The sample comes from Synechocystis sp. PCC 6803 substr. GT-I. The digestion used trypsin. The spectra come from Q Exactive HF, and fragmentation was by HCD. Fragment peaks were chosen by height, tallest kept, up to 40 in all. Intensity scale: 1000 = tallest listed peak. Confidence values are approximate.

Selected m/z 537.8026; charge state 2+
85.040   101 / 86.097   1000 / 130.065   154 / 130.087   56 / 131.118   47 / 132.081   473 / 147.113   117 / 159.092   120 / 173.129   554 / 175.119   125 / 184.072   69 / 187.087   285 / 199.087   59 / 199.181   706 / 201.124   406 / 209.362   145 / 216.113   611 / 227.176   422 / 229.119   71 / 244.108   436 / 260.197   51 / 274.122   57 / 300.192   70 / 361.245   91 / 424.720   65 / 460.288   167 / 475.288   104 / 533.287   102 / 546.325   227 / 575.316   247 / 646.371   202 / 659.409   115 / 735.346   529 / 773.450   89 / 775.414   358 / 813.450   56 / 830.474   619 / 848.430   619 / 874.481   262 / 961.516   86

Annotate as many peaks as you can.
y1 +R at 175.119, y4 +LTA at 460.288, y5 +D at 575.316, y6 +C(+57.02) at 735.346, y7 +L at 848.430, y7^2 at 424.720, y8 +L at 961.516, b2 +LL at 227.176, a2 at 199.181, imm. L/I at 86.097

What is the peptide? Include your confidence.
LLLC(+57.02)DLTAR - 99%

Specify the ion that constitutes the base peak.
The peak at m/z 86.097 is assigned to imm. L/I, which represents the immonium ion of leucine or isoleucine.

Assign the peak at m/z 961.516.
You are looking at y8 at m/z 961.516, which corresponds to the last 8 residues (LLCDLTAR), charge 1+.